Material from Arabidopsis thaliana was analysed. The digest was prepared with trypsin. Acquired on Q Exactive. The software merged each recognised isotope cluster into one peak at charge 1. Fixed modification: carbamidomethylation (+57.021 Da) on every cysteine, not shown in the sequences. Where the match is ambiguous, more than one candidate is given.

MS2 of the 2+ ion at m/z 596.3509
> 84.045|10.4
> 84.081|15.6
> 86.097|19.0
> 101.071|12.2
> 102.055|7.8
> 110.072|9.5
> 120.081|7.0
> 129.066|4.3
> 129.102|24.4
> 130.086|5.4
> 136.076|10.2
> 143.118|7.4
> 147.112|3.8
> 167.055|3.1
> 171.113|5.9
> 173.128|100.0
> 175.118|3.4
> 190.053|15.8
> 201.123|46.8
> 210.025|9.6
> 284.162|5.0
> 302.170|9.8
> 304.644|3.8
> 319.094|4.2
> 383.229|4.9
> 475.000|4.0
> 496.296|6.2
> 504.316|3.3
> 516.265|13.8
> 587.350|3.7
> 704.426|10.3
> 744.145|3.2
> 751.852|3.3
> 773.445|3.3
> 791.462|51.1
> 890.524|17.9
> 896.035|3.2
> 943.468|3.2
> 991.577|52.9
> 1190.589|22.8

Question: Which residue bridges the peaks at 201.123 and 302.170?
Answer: With a residue mass of 101.048, threonine (T) matches the gap of 101.047.

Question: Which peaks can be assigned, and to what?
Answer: 84.081 K-NH3 immonium, 86.097 L/I immonium, 101.071 internal AG-CO, 129.066 internal AG, 129.102 y1-H2O, 130.086 y1-NH3, 147.112 y1, 173.128 a2, 201.123 b2, 284.162 b3-H2O, 302.170 b3, 383.229 b4-H2O, 496.296 y10²⁺, 504.316 y5, 587.350 prec-H2O²⁺, 704.426 y7, 773.445 y8-H2O, 791.462 y8, 890.524 y9, 991.577 y10

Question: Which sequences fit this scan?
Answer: TVTVSSLTAGKK [secure]